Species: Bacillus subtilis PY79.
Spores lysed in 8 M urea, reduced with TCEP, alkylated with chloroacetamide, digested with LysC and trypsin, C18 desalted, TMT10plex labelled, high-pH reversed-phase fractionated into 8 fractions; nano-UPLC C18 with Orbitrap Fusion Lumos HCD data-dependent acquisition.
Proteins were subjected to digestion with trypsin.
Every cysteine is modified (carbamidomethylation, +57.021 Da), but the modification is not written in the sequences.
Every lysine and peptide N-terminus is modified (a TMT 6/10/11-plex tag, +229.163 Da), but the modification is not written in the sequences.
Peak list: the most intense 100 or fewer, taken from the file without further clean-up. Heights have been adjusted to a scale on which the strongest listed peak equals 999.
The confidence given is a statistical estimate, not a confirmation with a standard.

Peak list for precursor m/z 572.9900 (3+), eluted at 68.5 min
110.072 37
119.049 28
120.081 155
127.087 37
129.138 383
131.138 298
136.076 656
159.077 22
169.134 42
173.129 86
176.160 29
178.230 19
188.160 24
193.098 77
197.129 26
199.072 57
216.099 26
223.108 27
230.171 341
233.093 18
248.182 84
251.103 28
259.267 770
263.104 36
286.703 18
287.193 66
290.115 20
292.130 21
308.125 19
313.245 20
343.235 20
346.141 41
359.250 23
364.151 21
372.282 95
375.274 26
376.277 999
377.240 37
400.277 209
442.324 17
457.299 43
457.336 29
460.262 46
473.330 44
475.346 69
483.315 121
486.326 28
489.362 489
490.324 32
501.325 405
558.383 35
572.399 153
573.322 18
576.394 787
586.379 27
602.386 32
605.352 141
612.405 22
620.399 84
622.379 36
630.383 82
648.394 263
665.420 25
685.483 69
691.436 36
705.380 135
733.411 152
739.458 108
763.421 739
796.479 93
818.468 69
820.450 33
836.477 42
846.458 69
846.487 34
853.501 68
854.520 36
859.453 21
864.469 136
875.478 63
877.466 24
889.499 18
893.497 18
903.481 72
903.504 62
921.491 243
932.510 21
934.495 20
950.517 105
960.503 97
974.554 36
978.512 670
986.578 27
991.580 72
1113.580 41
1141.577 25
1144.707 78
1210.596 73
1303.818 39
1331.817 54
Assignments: 120.08 = imm(F), 129.14 = reporter, 131.14 = reporter, 136.08 = imm(Y), 159.08 = int(TG), 216.10 = int(TGG), 223.11 = int(YS-CO), 230.17 = cleaved tag, 233.09 = int(YS-H2O), 251.10 = int(YS), 263.10 = int(FD), 287.19 = b1, 290.12 = int(GYS-H2O), 308.13 = int(GYS), 346.14 = int(TFD-H2O), 359.25 = y1-NH3, 364.15 = int(TFD), 372.28 = a2, 376.28 = y1, 400.28 = b2, 473.33 = a3, 483.32 = b3-H2O, 489.36 = y2, 501.33 = b3, 558.38 = y3-H2O, 576.39 = y3, 620.40 = a4, 630.38 = b4-H2O, 648.39 = b4, 739.46 = y4, 763.42 = b5, 796.48 = y5, 836.48 = y6-NH3, 846.46 = b6-H2O, 853.50 = y6, 864.47 = b6, 893.50 = a7, 903.48 = b7-H2O, 921.49 = b7, 950.52 = a8, 960.50 = b8-H2O, 978.51 = b8, 1113.58 = a9, 1141.58 = b9, 1210.60 = b10-H2O
Candidate sequences:
1. GITFDTGGYSIK [99%]
Modifications: only the fixed ones
Molecular formula: C73[13C]8H127N15[15N]2O23
Mass error: -1.1 ppm
Backbone bonds with an ion: 11 of 11
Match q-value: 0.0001
Source protein: Probable cytosol aminopeptidase (pepA, O32106)
Precursor neutral mass: 1715.948 Da